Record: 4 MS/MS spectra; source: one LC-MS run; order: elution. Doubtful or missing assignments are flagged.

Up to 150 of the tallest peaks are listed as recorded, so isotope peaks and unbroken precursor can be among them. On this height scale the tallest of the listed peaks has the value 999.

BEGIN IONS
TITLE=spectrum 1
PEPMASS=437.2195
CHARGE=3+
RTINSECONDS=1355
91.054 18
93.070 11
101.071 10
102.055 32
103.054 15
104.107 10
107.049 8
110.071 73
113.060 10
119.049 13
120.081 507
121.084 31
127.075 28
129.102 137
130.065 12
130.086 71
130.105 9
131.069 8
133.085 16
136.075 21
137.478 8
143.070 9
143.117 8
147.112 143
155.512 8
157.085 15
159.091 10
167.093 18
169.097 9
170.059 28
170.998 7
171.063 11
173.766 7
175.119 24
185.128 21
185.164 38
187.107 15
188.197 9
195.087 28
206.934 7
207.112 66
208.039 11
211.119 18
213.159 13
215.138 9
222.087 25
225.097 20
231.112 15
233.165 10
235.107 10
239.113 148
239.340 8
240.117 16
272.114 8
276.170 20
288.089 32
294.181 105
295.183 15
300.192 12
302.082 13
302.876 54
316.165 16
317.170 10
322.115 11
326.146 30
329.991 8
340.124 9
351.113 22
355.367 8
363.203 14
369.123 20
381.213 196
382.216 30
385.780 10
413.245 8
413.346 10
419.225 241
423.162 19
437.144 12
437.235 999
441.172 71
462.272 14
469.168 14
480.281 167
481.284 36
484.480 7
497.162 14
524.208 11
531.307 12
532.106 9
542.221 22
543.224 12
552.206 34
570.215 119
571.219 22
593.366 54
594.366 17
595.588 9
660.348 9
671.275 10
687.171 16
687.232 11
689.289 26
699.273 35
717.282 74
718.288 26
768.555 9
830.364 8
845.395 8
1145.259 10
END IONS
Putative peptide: THSDQ(+0.98)FLVSFK 0.99
Mods: deamidation on Q5
Fragment assignments:
y1 +K	147.112
y2 +F	294.181
y3 +S	381.213
y4 +V	480.281
y5 +L	593.366
b2 +TH	239.113
b3 +S	326.146
b4 +D	441.172
b5 +Q(+0.98)	570.215
b6 +F	717.282
b7 +L	830.364
y1-H2O	129.102
y1-NH3	130.086
y2-H2O	276.170
y3-H2O	363.203
y4-H2O	462.272
b4-H2O	423.162
b5-H2O	552.206
b6-H2O	699.273
a2	211.119
a5	542.221
a6	689.289
int VS-H2O	169.097
int LV-CO	185.164
int VS	187.107
int SF-CO	207.112
int LV	213.159
int HS	225.097
int SF	235.107
int LVS	300.192
int HSD-H2O	322.115
int HSD	340.124
int HSDQ(+0.98)	469.168
immonium H	110.071
immonium F	120.081
immonium F isotope	121.084
y1-H2O isotope	130.105
b2 isotope	240.117
y2 isotope	295.183
y3 isotope	382.216
y4 isotope	481.284
a5 isotope	543.224
b5 isotope	571.219
y5 isotope	594.366
b6 isotope	718.288

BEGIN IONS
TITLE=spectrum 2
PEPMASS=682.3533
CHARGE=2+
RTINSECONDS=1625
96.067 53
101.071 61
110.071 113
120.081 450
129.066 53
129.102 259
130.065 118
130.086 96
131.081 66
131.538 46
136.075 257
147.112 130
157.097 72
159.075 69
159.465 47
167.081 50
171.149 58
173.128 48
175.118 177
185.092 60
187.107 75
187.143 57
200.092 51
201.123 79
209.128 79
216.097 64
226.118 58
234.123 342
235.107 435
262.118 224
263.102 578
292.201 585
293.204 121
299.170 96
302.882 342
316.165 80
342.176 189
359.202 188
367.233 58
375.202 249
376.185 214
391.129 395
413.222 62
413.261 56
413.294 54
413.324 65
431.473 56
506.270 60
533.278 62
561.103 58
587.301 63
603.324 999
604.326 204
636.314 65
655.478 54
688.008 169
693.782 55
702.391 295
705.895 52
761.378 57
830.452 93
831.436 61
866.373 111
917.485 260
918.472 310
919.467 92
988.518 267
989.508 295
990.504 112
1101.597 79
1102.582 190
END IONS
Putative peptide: N(+0.98)FLASQVPFPSR 0.75; NFLASQ(+0.98)VPFPSR 0.20
The site of the modification is ambiguous.
Fragment assignments for the leading candidate:
y1 +R	175.118
y3 +PS	359.202
y4 +F	506.270
y5 +P	603.324
y6 +V	702.391
y7 +Q	830.452
y8 +S	917.485
y9 +A	988.518
y10 +L	1101.597
b2 +N(+0.98)F	263.102
b3 +L	376.185
b7	761.378
y3-NH3	342.176
a2	235.107
int AS-CO	131.081
int PS-CO	157.097
int AS	159.075
int PS-H2O	167.081
int PS	185.092
int SQ	216.097
immonium Q	101.071
immonium F	120.081
y5 isotope	604.326

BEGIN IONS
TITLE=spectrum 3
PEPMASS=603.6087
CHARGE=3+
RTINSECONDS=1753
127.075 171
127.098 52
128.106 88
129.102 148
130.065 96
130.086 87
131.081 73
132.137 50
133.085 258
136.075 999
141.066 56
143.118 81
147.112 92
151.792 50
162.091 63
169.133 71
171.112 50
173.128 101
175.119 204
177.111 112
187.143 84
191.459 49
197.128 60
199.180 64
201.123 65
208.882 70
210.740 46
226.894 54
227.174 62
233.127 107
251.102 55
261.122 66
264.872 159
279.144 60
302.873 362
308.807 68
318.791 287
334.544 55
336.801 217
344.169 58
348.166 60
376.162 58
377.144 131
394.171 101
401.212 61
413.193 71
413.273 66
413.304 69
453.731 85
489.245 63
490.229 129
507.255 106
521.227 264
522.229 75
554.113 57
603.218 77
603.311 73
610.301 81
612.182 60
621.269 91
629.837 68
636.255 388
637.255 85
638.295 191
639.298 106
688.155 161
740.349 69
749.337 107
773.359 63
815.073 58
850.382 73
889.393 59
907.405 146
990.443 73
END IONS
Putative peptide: KGADIMYTGTLDC(+57.02)WR + a sodium ion in place of a proton (+21.982 Da) (site open) 0.90
Fragment assignments:
y1 +R	175.119
y3 +C(+57.02)W	521.227
y3++	261.122
y4 +D	636.255
y5 +L	749.337
y6 +T	850.382
y7 +G	907.405
b4	394.171
b5 +I	507.255
b6 +M	638.295
y2-NH3	344.169
y7-H2O	889.393
y8-H2O	990.443
b4-H2O	376.162
b4-NH3	377.144
b5-H2O	489.245
b5-NH3	490.229
b6-NH3	621.269
a6	610.301
int D(+21.98)I	251.102
immonium Y	136.075
y3 isotope	522.229
y4 isotope	637.255
b6 isotope	639.298

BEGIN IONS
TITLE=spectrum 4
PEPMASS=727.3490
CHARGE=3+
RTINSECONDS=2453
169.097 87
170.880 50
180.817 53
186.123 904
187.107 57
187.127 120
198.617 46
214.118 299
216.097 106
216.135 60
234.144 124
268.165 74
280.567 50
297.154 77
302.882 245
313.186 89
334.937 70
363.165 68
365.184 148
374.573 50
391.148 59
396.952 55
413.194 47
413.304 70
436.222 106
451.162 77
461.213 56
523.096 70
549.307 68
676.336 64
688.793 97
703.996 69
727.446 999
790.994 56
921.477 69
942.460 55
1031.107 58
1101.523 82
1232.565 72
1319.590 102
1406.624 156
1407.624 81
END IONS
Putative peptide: NVVSQFVSSMSASADVLAMSK + a sodium ion in place of a proton (+21.982 Da) (site open) 0.90
Fragment assignments:
y2 +SK	234.144
y3 +M	365.184
y4 +A	436.222
y5 +L	549.307
y11	1101.523
y12 +M	1232.565
y13 +S	1319.590
y14 +S	1406.624
b2 +NV	214.118
b3 +V	313.186
y2-H2O	216.135
a2	186.123
int VS-H2O	169.097
int VS	187.107
int SQ	216.097
int SQF	363.165
a2 isotope	187.127
y14 isotope	1407.624

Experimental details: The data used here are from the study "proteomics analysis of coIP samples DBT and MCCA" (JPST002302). This one is from Mus musculus. The digesting enzyme was trypsin. Fragmentation by HCD; spectra measured on Q Exactive.